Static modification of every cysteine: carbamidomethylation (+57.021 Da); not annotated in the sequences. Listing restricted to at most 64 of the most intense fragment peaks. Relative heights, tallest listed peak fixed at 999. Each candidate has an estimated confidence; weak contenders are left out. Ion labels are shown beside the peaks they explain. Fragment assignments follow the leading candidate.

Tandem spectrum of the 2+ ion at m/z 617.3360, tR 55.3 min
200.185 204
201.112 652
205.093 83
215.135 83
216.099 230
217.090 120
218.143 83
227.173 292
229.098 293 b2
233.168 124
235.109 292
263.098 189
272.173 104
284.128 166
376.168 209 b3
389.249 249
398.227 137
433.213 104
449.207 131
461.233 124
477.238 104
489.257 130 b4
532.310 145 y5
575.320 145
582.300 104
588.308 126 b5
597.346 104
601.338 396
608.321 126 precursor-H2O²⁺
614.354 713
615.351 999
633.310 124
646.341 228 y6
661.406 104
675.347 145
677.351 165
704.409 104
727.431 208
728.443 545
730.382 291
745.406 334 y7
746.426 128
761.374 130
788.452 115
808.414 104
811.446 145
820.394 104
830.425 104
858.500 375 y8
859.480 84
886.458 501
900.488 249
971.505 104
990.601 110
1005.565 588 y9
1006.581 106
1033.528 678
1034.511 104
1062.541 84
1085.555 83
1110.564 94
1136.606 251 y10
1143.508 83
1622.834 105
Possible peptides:
#1 PMFLVNTNVAK - near certain, 99%
Mods: none
Theoretical neutral mass: 1232.6587 Da
Precursor error: -1.0 ppm
Intensity explained: 21%
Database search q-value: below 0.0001

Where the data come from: Species of origin: Oncorhynchus mykiss. The protein sample was treated with trypsin for digestion. The measurements were made on TripleTOF 5600.